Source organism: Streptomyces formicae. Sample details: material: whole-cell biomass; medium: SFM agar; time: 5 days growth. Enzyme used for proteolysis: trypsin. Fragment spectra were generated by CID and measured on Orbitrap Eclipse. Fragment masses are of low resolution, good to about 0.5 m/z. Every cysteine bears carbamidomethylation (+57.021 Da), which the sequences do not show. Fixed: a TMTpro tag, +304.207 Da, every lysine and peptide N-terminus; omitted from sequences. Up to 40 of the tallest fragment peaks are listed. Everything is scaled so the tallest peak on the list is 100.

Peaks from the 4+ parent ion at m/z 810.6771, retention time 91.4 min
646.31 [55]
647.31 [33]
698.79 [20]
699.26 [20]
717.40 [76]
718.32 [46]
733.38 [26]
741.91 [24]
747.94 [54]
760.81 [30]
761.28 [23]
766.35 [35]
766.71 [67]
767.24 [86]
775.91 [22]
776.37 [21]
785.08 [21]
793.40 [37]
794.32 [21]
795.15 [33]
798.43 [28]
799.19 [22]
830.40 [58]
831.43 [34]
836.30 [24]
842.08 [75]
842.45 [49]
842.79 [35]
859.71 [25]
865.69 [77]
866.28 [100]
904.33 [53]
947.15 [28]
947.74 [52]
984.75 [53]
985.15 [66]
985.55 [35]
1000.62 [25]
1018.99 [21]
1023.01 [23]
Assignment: IHTSGLPEVDGAPGGTLEGFGILADELNR 0.60
Peak annotations:
646.31,y5+
717.40,y6+
830.40,y7+
1000.62,y9+
1018.99,b18++
699.26,y6-H2O+
718.32,y6+ isotope